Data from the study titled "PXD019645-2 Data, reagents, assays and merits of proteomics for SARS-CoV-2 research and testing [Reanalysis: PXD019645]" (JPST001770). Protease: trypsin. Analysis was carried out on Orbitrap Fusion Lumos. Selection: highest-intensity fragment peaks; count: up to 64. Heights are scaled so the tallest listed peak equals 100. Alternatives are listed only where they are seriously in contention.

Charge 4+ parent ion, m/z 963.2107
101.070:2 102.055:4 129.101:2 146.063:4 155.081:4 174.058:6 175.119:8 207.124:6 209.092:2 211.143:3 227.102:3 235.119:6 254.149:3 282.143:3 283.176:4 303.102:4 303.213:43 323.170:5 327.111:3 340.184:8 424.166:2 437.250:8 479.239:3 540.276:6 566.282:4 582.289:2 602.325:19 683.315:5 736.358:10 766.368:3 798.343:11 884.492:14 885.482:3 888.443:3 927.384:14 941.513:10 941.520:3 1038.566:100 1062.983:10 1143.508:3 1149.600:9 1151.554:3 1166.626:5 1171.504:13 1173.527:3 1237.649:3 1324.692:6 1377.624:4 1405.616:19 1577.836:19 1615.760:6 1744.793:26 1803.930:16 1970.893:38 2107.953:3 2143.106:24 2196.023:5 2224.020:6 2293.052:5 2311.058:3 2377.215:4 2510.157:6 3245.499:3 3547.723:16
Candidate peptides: {"(ac)-MEPPSC(cam)IQDEPFPHPLEPEPGVSAQPGPGKPSDKR": 0.90}
PTMs: acetylation on the N-terminus and carbamidomethylation on C6
Share of listed intensity explained: 65%
Backbone bonds with an ion: 14 of 34
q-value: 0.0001
Fragment matches: 175.119 y1; 303.213 y2; 602.325 y5; 884.492 y8; 941.513 y9; 1038.566 y10; 1166.626 y11; 1324.692 y13; 1577.836 y16; 1803.930 y18; 2143.106 y21; 2377.215 y23; 3547.723 y33; 174.058 b1; 303.102 b2; 1149.600 y11-NH3; 1615.760 b30-H2O++; 146.063 a1; 155.081 internal PG; 207.124 internal PH-CO; 209.092 internal EP-H2O; 211.143 internal PL; 227.102 internal EP; 235.119 internal PH; 254.149 internal PGV; 282.143 internal PPS; 283.176 internal PGK; 340.184 internal PLE; 437.250 internal PGPGK; 479.239 internal PFPH; 540.276 internal PGVSAQ; 566.282 internal PLEPE; 582.289 internal PGKPSD; 683.315 internal PPSC(cam)IQ; 101.070 Q immonium; 102.055 E immonium